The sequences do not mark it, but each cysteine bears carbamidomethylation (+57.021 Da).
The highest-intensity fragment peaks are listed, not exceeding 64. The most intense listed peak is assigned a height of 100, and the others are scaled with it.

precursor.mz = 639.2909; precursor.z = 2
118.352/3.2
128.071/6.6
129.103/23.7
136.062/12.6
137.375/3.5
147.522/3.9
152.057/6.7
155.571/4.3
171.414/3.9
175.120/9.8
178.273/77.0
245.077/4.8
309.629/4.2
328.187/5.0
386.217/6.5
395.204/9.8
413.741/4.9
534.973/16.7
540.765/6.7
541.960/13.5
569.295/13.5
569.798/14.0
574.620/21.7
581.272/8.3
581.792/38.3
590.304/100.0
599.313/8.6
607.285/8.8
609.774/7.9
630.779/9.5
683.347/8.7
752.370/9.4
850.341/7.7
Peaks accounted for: nothing assigned
Peptide: not identified
Observed mass: 1276.567 Da

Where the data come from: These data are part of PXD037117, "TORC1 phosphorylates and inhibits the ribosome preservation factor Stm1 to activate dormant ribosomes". The study covers Saccharomyces cerevisiae and Homo sapiens. The sample: extract: phosphopeptides (Fe(III)-IMAC enrichment). Run on Orbitrap Fusion Lumos.